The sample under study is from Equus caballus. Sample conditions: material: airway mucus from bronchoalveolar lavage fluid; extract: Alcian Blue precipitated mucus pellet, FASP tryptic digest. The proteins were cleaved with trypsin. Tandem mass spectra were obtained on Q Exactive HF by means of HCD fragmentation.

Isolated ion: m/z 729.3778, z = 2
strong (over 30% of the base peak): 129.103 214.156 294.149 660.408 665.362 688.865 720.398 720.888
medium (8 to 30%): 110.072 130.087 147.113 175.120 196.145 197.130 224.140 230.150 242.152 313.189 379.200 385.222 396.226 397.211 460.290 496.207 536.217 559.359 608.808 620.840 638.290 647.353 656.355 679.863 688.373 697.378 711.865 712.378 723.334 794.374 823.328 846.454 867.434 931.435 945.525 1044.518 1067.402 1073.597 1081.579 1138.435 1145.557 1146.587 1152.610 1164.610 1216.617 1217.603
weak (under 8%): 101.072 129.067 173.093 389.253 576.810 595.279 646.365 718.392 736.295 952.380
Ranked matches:
* QIATLHAQVSDM(+15.99)K | 0.99
Modifications: oxidation on M12
Calculated mass: 1456.7344 Da
Matched intensity: 45%
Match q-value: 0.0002
Protein match: Myosin-9 (MYH9, F6X485)
Taxon: Equus caballus
Measured neutral mass: 1456.741 Da
Stretches of unproven order: Q1-I2, S10-D11
Peak labels: {"y1": 147.113, "y2": 294.149, "y4": 496.207, "y5": 595.279, "y6": 723.334, "y7": 794.374, "y8": 931.435, "y9": 1044.518, "y10": 1145.557, "y11": 1216.617, "y11^2": 608.808, "b2": 242.152, "b3": 313.189, "b11": 1164.610, "y1-H2O": 129.103, "y1-NH3": 130.087, "y2-CH4SO": 230.150, "y8-CH4SO": 867.434, "y11-CH4SO": 1152.610, "y11-CH4SO^2": 576.810, "b2-H2O": 224.140, "b4-H2O": 396.226, "b4-NH3": 397.211, "b6-H2O": 646.365, "b6-NH3": 647.353, "b7-NH3": 718.392, "b8-NH3": 846.454, "b9-NH3": 945.525, "b11-H2O": 1146.587, "a1": 101.072, "a2": 214.156, "precursor-CH4SO^2": 697.378, "H immonium": 110.072}